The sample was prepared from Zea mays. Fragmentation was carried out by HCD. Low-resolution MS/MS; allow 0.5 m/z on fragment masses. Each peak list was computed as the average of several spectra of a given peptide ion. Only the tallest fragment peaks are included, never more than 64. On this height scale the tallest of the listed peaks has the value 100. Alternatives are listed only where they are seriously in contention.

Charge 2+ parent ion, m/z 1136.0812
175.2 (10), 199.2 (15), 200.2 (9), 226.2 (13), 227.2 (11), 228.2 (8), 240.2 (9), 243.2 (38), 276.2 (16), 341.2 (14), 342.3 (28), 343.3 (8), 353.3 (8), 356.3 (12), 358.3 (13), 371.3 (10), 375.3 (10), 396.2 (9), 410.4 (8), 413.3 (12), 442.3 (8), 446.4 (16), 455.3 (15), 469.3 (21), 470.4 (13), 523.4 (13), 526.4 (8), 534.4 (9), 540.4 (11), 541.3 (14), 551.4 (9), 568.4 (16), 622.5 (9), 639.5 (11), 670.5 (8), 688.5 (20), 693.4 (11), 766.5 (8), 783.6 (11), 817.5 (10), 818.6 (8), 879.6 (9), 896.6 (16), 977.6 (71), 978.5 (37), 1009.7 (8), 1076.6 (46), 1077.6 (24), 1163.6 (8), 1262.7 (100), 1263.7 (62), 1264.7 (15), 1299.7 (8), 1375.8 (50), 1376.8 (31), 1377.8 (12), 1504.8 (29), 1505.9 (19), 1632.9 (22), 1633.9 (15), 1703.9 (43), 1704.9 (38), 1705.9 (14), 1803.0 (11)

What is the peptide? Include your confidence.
{"LINQVAQEIWVC(+57.02)ENQAVTR": "near certain"}

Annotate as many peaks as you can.
ion	m/z
y1	175.2
a2	199.2
b2	227.2
y2	276.2
b3	341.2
y3-NH3	358.3
y3	375.3
y4	446.4
b4	469.3
a5	540.4
b5-NH3	551.4
b5	568.4
b6-NH3	622.5
b6	639.5
y6-H2O	670.5
y6	688.5
y7	817.5
b8-NH3	879.6
b8	896.6
y8	977.6
y8 isotope	978.5
b9	1009.7
y9	1076.6
y9 isotope	1077.6
y10	1262.7
y10 isotope	1263.7
y11	1375.8
y11 isotope	1376.8
y12	1504.8
y12 isotope	1505.9
y13	1632.9
y13 isotope	1633.9
y14	1703.9
y14 isotope	1704.9
y15	1803.0

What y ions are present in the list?
y1, y2, y3, y4, y6, y7, y8, y9, y10, y11, y12, y13, y14 and y15.